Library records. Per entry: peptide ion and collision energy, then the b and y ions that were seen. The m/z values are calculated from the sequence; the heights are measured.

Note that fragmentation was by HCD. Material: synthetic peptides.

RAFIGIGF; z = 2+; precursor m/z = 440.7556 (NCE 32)
166.086 = 949 "y(1)"
223.108 = 629 "y(2)"
228.146 = 20 "b(2)"
375.214 = 110 "b(3)"
488.298 = 90 "b(4)"
545.319 = 999 "b(5)"
658.404 = 390 "b(6)"
715.425 = 350 "b(7)"

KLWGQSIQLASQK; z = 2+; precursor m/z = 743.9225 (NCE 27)
147.113 = 285 "y(1)"
242.186 = 285 "b(2)"
362.203 = 714 "y(3)"
428.266 = 285 "b(3)"
433.241 = 428 "y(4)"
546.325 = 285 "y(5)"
623.333 = 285 "y(11)++"
674.383 = 285 "y(6)"
787.467 = 143 "y(7)"
813.462 = 143 "b(7)"
874.499 = 428 "y(8)"
941.520 = 143 "b(8)"
1002.558 = 143 "y(9)"
1054.604 = 143 "b(9)"
1059.579 = 856 "y(10)"
1125.641 = 285 "b(10)"
1212.674 = 143 "b(11)"
1245.659 = 999 "y(11)"
1358.743 = 428 "y(12)"

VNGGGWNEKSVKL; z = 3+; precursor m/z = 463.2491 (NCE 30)
132.102 = 320 "y(1)"
214.119 = 420 "b(2)"
260.197 = 749 "y(2)"
359.265 = 80 "y(3)"
446.297 = 180 "y(4)"
502.282 = 100 "y(8)++"
530.793 = 160 "y(9)++"
559.304 = 210 "y(10)++"
571.262 = 110 "b(6)"
574.392 = 170 "y(5)"
587.814 = 999 "y(11)++"
644.836 = 769 "y(12)++"
703.435 = 150 "y(6)"
817.478 = 350 "y(7)"
1003.557 = 90 "y(8)"
1029.475 = 150 "b(10)"

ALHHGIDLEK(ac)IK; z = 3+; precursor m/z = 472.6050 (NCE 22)
147.113 = 70 "y(1)"
185.128 = 110 "b(2)"
258.638 = 30 "b(5)++"
260.197 = 60 "y(2)"
315.180 = 330 "b(6)++"
322.187 = 40 "b(3)"
336.718 = 120 "y(5)++"
372.693 = 559 "b(7)++"
394.232 = 60 "y(6)++"
429.235 = 270 "b(8)++"
430.302 = 210 "y(3)"
459.246 = 60 "b(4)"
479.284 = 20 "y(8)++"
493.756 = 140 "b(9)++"
516.268 = 130 "b(5)"
547.814 = 140 "y(9)++"
559.345 = 470 "y(4)"
578.809 = 140 "b(10)++"
616.343 = 999 "y(10)++"
629.352 = 110 "b(6)"
635.351 = 40 "b(11)++"
672.429 = 290 "y(5)"
672.885 = 100 "y(11)++"
744.379 = 190 "b(7)"
787.456 = 539 "y(6)"
857.463 = 30 "b(8)"
957.562 = 60 "y(8)"

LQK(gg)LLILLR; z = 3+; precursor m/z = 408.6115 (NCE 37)
175.119 = 679 "y(1)"
242.150 = 190 "b(2)"
288.203 = 360 "y(2)"
401.287 = 999 "y(3)"
484.288 = 190 "b(3)"
514.371 = 729 "y(4)"
597.372 = 110 "b(4)"
627.455 = 200 "y(5)"
740.539 = 90 "y(6)"

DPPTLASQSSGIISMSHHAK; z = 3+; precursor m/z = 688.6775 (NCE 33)
147.113 = 586 "y(1)"
213.087 = 613 "b(2)"
218.150 = 107 "y(2)"
310.140 = 133 "b(3)"
355.209 = 253 "y(3)"
411.187 = 93 "b(4)"
455.732 = 93 "y(8)++"
492.268 = 67 "y(4)"
524.271 = 93 "b(5)"
579.300 = 280 "y(5)"
595.309 = 120 "b(6)"
710.340 = 306 "y(6)"
770.880 = 93 "y(15)++"
797.372 = 999 "y(7)"
827.422 = 80 "y(16)++"
877.946 = 107 "y(17)++"
910.456 = 773 "y(8)"
926.473 = 586 "y(18)++"
1023.540 = 120 "y(9)"
1080.562 = 226 "y(10)"
1167.594 = 133 "y(11)"
1254.626 = 253 "y(12)"

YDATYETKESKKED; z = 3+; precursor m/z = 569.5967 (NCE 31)
134.045 = 20 "y(1)"
279.098 = 469 "b(2)"
350.135 = 51 "b(3)"
391.182 = 92 "y(3)"
432.227 = 20 "y(7)++"
451.182 = 20 "b(4)"
482.751 = 82 "y(8)++"
547.272 = 71 "y(9)++"
606.309 = 51 "y(5)"
628.804 = 275 "y(10)++"
679.328 = 357 "y(11)++"
714.846 = 999 "y(12)++"
735.352 = 71 "y(6)"
772.360 = 918 "y(13)++"
863.447 = 41 "y(7)"
964.495 = 71 "y(8)"
1093.537 = 41 "y(9)"

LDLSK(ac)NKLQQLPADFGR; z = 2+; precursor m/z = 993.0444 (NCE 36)
175.119 = 170 "y(1)"
229.118 = 160 "b(2)"
232.140 = 100 "y(2)"
342.202 = 80 "b(3)"
379.209 = 999 "y(3)"
494.236 = 100 "y(4)"
565.273 = 70 "y(5)"
636.857 = 20 "y(11)++"
662.326 = 799 "y(6)"
713.383 = 40 "b(6)"
775.410 = 310 "y(7)"
841.478 = 20 "b(7)"
878.989 = 20 "y(15)++"
903.468 = 210 "y(8)"
954.562 = 90 "b(8)"
1031.527 = 430 "y(9)"
1082.620 = 30 "b(9)"
1144.611 = 450 "y(10)"
1272.706 = 160 "y(11)"
1386.749 = 240 "y(12)"
1556.854 = 40 "y(13)"
1643.886 = 30 "y(14)"

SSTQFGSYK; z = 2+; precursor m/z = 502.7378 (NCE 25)
147.113 = 86 "y(1)"
175.071 = 419 "b(2)"
276.119 = 25 "b(3)"
310.176 = 74 "y(2)"
365.182 = 111 "y(6)++"
397.208 = 86 "y(3)"
404.178 = 62 "b(4)"
415.706 = 579 "y(7)++"
454.230 = 419 "y(4)"
459.222 = 99 "y(8)++"
551.246 = 37 "b(5)"
601.298 = 999 "y(5)"
729.357 = 542 "y(6)"
830.404 = 876 "y(7)"
917.436 = 99 "y(8)"

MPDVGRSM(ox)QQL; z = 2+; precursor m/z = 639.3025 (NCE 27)
132.102 = 40 "y(1)"
229.101 = 70 "b(2)"
260.160 = 40 "y(2)"
344.127 = 130 "b(3)"
443.196 = 80 "b(4)"
509.726 = 40 "b(9)++"
573.782 = 999 "y(10)++"
656.318 = 30 "b(6)"
778.388 = 20 "y(6)"
835.409 = 250 "y(7)"
890.386 = 60 "b(8)"
934.477 = 130 "y(8)"
1018.444 = 120 "b(9)"
1049.504 = 230 "y(9)"
1146.557 = 240 "y(10)"